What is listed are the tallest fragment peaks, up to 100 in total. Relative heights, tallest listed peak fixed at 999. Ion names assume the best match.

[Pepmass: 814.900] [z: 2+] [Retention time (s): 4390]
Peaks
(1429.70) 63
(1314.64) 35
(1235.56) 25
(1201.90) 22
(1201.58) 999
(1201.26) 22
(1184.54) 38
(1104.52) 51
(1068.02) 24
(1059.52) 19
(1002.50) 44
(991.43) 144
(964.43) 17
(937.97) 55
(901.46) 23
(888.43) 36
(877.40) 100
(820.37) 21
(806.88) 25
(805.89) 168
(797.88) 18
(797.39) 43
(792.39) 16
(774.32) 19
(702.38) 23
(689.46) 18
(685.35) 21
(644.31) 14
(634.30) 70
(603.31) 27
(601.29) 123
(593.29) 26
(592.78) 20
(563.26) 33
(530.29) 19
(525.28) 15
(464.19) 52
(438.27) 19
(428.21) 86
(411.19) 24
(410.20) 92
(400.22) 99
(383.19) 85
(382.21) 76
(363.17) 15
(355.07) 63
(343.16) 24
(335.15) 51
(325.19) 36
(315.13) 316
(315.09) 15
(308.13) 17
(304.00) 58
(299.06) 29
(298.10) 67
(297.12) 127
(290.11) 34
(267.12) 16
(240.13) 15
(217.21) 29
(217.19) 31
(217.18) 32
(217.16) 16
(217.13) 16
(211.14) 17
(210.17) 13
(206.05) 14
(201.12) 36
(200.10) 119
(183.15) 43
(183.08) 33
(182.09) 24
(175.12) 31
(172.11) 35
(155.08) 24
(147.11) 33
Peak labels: [(175.12, "y1 +R"), (335.15, "y2 +C(cam)"), (464.19, "y3 +E"), (563.26, "y4 +V"), (634.30, "y5 +A"), (820.37, "y6 +W"), (877.40, "y7 +G"), (991.43, "y8 +N"), (1104.52, "y9 +I"), (1201.58, "y10 +P"), (601.29, "y10++"), (1429.70, "y12 +DI"), (200.10, "b2 +QA"), (315.13, "b3 +D"), (428.21, "b4 +I"), (1184.54, "y10-NH3"), (592.78, "y10-NH3++"), (182.09, "b2-H2O"), (183.08, "b2-NH3"), (297.12, "b3-H2O"), (298.10, "b3-NH3"), (410.20, "b4-H2O"), (411.19, "b4-NH3"), (792.39, "b8-NH3"), (172.11, "a2"), (400.22, "a4"), (805.89, "parent-H2O++"), (183.15, "int(IP-CO)"), (211.14, "int(IP)"), (325.19, "int(PIN)"), (382.21, "int(PING)"), (438.27, "int(IPIN)"), (593.29, "y10-NH3++ iso1")]
Peptide candidates:
#1 QADIPINGWAVEC(cam)R | 0.99
Formula: C70H109N21O22S; Calculated mass: 1627.7777 Da; Explained intensity: 73%; Bonds covered: 12 of 13; Protein match: Propionyl-CoA carboxylase alpha chain, mitochondrial (PCCA, A0A3Q1LYL5); Residues: 386-399; Organism: Bos taurus; Observed mass: 1627.785 Da; Residues the ladder does not order: Q1-A2

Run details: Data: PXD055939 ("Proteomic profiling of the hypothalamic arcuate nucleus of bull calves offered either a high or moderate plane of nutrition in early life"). Sample source (organism): Bos taurus. Sample details: material: hypothalamic arcuate nucleus. Digestion was done with trypsin. Instrument: Q Exactive HF, HCD.